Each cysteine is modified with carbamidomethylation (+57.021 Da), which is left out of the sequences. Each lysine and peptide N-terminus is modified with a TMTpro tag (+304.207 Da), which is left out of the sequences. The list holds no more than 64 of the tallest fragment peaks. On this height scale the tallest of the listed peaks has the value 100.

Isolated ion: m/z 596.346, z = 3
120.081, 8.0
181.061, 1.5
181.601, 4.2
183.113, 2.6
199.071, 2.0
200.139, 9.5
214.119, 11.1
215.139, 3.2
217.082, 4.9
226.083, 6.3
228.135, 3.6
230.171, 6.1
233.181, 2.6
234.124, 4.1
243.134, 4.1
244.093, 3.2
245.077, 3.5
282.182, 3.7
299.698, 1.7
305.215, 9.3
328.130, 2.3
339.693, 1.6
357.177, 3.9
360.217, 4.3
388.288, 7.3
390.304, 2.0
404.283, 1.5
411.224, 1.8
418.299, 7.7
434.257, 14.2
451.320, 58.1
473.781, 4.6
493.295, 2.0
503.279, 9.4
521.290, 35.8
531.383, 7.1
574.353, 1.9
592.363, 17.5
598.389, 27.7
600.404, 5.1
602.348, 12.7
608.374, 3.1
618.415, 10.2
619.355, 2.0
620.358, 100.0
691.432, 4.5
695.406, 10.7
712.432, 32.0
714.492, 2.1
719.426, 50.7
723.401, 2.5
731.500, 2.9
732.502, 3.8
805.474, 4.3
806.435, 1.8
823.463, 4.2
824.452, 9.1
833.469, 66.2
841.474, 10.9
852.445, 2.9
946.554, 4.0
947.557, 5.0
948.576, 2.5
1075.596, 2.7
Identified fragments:
ion	m/z
y1	451.320
y2	598.389
y2^2	299.698
y3	712.432
y4	841.474
b1	434.257
b2	521.290
b3	620.358
b4	719.426
b5	833.469
b6	946.554
b7	1075.596
y3-NH3	695.406
y4-H2O	823.463
y4-NH3	824.452
b2-H2O	503.279
b3-H2O	602.348
a2	493.295
a3	592.363
a4	691.432
a5	805.474
int(NL-CO)	200.139
int(VN)	214.119
int(LE-CO)	215.139
int(EN-H2O)	226.083
int(NL)	228.135
int(LE)	243.134
int(EN)	244.093
int(NLE)	357.177
immonium F	120.081
whole tag	305.215
Proposed sequence: ESVVNLENFK 0.99
Modified residues: only the fixed ones; Cleavages seen: 9 of 9; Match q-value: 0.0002; Protein match: Death-associated protein kinase 2 (Dapk2, Q8VDF3); Residues: 298-307; Organism: Mus musculus; Precursor neutral mass: 1786.016 Da

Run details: This one is from Mus musculus. Sample conditions: multiplex: pooled TMTpro-16plex channels of mixed experimental conditions. Digested with trypsin. Acquired on Orbitrap Eclipse with HCD.